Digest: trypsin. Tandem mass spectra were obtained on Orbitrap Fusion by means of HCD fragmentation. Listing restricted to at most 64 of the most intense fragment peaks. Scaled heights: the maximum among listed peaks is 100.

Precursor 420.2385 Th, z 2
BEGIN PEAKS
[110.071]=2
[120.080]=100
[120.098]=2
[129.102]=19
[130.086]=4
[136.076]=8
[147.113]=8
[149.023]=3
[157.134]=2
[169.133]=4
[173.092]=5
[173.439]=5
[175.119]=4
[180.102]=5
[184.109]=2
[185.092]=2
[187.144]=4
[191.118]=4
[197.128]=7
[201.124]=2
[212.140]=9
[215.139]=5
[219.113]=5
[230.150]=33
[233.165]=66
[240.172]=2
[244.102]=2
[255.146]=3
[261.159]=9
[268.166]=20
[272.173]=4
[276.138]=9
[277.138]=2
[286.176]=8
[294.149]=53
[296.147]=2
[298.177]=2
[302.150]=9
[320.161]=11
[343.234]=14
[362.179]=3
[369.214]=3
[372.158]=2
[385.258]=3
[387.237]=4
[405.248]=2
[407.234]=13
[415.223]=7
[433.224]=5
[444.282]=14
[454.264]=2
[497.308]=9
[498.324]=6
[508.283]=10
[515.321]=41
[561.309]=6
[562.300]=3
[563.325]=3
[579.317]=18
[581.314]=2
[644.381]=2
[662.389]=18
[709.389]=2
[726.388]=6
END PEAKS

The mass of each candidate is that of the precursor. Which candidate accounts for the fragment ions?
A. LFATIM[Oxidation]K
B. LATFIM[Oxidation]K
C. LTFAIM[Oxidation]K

LFATIM[Oxidation]K, choice A.

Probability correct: 99%
Fragment annotation: 120.080 = immonium F, 233.165 = a2+, 294.149 = y2+, 515.321 = y5-CH4SO+, 230.150 = y2-CH4SO+, 268.166 = internal ATI-H2O, 129.102 = y1-H2O+, 579.317 = y5+, 662.389 = y6-CH4SO+, 444.282 = y4-CH4SO+, 343.234 = y3-CH4SO+, 407.234 = y3+, 320.161 = internal FAT, 508.283 = y4+, 276.138 = y2-H2O+, 302.150 = internal FAT-H2O, 261.159 = b2+, 147.113 = y1+, 286.176 = internal ATI, 197.128 = internal TI-H2O, 561.309 = y5-H2O+, 726.388 = y6+, 215.139 = internal TI, 219.113 = internal FA, 173.092 = internal AT, 191.118 = internal FA-CO, 187.144 = internal TI-CO, 130.086 = y1-NH3+, 562.300 = y5-NH3+